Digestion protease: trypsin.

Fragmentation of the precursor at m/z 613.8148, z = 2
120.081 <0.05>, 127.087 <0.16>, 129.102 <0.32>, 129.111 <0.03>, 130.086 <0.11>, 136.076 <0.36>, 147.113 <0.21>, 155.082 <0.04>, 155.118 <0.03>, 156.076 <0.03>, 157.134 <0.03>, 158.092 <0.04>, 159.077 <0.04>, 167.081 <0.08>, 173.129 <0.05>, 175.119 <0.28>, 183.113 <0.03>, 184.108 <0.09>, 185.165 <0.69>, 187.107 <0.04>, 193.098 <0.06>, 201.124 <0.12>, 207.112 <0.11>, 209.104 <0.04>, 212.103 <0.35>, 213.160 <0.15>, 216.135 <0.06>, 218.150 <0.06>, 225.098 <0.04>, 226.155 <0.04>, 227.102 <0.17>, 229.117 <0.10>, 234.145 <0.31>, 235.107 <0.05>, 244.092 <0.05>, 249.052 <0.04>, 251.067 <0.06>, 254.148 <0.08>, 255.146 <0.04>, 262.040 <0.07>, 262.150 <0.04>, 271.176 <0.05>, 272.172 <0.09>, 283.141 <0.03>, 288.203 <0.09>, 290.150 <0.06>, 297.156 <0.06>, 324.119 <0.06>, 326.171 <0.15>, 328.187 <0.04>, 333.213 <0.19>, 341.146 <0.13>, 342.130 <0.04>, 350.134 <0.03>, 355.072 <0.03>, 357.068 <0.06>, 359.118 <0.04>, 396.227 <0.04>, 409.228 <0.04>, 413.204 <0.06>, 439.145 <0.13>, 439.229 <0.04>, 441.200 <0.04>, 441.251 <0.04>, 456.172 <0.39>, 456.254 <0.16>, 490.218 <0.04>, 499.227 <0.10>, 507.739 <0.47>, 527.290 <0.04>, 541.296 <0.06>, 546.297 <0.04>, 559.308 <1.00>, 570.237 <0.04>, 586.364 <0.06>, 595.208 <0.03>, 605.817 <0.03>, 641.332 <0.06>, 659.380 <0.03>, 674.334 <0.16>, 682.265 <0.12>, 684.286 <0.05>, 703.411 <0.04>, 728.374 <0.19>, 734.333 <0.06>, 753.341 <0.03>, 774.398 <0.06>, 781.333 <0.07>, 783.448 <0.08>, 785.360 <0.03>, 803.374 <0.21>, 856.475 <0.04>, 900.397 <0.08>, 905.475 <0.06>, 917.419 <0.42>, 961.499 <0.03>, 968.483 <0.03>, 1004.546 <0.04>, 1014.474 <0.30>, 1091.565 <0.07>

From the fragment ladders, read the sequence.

A precursor at m/z 613.8148 with charge 2+ means a neutral mass of 1225.615 Da.

y series, read from the C-terminus, beginning at water plus a proton (19.018):
y1 147.113: +128.095 = K
y2 234.145: +87.032 = S
y3 333.213: +99.068 = V
y5 559.308: +226.095 = a mass that would fit E + P
y6 674.334: +115.026 = D
y7 803.374: +129.040 = E
y8 917.419: +114.045 = N
y9 1014.474: +97.055 = P
Between the last y ion and the whole peptide (MH+): 212.15 = a mass that would fit L/I + V

Combined: (212.15 Da)PNED(226.095 Da)VSK. These steps give only the mass of each gap.

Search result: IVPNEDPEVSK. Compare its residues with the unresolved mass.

The gap of 212.15 is IV, calculated 212.152.
The gap of 226.095 is PE, calculated 226.095.
Calculated mass 1225.619 Da; observed 1225.615 Da.

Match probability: 99%
Interpreted peaks:
ion	m/z
y1-18	129.102
y1-17	130.086
y1	147.113
internal PN-28	184.108
a2	185.165
internal VS	187.107
internal EV-28	201.124
internal PN	212.103
b2	213.160
y2-18	216.135
internal PE	227.102
internal EV	229.117
y2	234.145
internal NE	244.092
internal EDP-18	324.119
internal PEV	326.171
y3	333.213
internal PNE	341.146
internal EDP	342.130
internal NED	359.118
internal PEVS	413.204
internal DPEV	441.200
internal PNED	456.172
y9-17^2	499.227
y9^2	507.739
y5-18	541.296
y5	559.308
y6	674.334
internal PNEDPE	682.265
y7-18	785.360
y7	803.374
y8-17	900.397
y8	917.419
y9	1014.474